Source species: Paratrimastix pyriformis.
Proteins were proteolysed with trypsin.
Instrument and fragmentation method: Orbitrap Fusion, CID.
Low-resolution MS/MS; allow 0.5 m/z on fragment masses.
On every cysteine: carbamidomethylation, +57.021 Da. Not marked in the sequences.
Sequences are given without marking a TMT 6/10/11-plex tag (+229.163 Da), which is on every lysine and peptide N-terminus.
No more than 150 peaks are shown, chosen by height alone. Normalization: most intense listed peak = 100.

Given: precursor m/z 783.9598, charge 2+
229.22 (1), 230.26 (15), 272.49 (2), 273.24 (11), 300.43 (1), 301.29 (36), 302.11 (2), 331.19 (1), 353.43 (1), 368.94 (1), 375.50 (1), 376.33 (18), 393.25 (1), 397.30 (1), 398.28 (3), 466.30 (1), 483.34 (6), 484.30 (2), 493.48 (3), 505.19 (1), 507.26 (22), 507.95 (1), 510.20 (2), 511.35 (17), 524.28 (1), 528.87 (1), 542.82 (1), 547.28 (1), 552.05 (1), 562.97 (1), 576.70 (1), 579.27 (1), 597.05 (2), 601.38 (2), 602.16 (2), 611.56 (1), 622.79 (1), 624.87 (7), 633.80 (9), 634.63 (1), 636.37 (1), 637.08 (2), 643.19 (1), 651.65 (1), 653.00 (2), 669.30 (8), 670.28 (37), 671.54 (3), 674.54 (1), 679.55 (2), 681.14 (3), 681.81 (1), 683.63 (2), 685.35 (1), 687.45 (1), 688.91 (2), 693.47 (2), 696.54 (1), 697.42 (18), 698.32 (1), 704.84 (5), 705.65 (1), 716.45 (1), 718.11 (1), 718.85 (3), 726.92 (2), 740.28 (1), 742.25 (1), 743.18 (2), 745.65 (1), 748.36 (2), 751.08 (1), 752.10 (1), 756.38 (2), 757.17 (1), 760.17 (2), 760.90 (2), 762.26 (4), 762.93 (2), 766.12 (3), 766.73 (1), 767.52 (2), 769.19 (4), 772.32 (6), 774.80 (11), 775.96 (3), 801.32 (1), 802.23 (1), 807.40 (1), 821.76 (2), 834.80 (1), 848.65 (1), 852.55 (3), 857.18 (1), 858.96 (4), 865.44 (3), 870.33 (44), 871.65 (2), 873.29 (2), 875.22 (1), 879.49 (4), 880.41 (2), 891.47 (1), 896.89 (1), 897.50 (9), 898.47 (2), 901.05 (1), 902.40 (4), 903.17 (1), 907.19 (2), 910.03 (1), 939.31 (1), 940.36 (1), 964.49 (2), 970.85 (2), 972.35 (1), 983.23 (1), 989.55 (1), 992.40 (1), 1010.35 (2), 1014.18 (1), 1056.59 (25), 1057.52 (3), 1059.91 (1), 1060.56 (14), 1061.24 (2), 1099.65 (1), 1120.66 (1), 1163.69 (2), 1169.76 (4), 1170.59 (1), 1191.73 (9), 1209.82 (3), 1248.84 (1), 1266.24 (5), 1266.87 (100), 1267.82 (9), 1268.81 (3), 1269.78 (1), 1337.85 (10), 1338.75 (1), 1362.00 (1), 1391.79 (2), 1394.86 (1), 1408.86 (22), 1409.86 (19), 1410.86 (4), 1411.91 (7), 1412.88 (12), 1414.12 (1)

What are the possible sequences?
  APLWSLYMK (confidence 0.99)

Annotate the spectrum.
{"1266.87": "y8", "870.33": "y5", "670.28": "y3", "301.29": "b1", "1056.59": "y6", "507.26": "y2", "376.33": "y1", "697.42": "b4", "511.35": "b3", "1060.56": "b7", "774.80": "precursor-H2O++", "273.24": "a1", "1191.73": "b8", "1267.82": "y8 isotope", "633.80": "y8++", "897.50": "b6", "483.34": "a3", "879.49": "b6-H2O", "1169.76": "y7", "398.28": "b2", "1057.52": "y6 isotope", "493.48": "b3-H2O", "852.55": "y5-H2O", "756.38": "a5", "679.55": "b4-H2O", "1163.69": "a8", "880.41": "b6-H2O isotope", "898.47": "b6 isotope", "1170.59": "y7 isotope", "698.32": "b4 isotope"}

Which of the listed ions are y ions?
y1, y2, y3, y5, y6, y7 and y8.

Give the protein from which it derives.
Cell division cycle protein 123 (PAPYR_4889, A0ABQ8UIP7), residues 342 to 350.